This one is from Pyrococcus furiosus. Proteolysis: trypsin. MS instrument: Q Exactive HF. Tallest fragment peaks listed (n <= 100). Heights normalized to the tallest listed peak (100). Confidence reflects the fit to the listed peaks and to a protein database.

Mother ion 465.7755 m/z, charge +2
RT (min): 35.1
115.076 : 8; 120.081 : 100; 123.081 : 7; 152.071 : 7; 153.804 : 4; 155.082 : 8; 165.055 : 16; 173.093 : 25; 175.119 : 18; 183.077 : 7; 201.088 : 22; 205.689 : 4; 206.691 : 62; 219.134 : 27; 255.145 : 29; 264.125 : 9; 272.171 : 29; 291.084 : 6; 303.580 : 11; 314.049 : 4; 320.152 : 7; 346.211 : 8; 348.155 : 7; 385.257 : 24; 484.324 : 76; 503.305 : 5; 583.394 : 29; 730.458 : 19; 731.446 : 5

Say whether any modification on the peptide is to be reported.
No, none to report.

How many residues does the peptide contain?
It has 8 residues.

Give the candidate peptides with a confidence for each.
EAFVVIPR
Confidence: very high

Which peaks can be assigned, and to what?
y1 (175.119), y2 (272.171), y3 (385.257), y4 (484.324), y5 (583.394), y6 (730.458), b2 (201.088), b3 (348.155), y2-NH3 (255.145), b2-H2O (183.077), a2 (173.093), int FVV (346.211), imm(F) (120.081)

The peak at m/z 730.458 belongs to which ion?
It is y6 at m/z 730.458: the last 6 residues (FVVIPR), charge 1+.